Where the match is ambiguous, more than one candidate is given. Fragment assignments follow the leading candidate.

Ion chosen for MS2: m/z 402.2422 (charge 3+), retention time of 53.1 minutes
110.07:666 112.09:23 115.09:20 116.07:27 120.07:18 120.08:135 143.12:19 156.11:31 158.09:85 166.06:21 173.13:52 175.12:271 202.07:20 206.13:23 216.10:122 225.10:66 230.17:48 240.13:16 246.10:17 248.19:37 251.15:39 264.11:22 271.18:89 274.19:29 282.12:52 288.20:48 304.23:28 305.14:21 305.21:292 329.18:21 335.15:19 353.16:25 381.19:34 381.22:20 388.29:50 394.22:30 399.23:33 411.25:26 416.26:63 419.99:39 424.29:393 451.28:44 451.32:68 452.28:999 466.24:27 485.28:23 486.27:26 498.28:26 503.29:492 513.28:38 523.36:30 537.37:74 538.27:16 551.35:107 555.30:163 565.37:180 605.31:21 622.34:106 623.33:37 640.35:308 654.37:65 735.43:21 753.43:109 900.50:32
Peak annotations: immonium H 110.07 | immonium R-NH3 112.09 | immonium F 120.08 | y1-NH3 158.09 | y1 175.12 | y3++ 206.13 | int. SH 225.10 | int. GSH-H2O 264.11 | y2 274.19 | int. GSH 282.12 | cleaved tag 305.21 | int. VGSH 381.19 | y3 411.25 | a1 424.29 | b1 452.28 | y4 498.28 | a2 523.36 | y5-NH3 538.27 | b2 551.35 | y5 555.30 | y6 654.37 | y7-H2O 735.43 | y7 753.43
Plausible peptides:
1. (tmtpro)-FVVGSHVR [secure, 99%]
Calculated mass: 1203.7049 Da; Intensity explained: 60%; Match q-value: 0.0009; Protein: DNA replication licensing factor MCM2 (Mcm2, P97310); Protein positions: 678-685; Organism: Mus musculus; Measured neutral mass: 1203.705 Da

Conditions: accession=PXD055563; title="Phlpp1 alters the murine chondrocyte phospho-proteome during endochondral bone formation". Source species: Mus musculus. The sample: material: chondrocytes; extract: total protein (unenriched); fraction: 02. Protease for the digest: trypsin. Spectrometer: Orbitrap Fusion Lumos.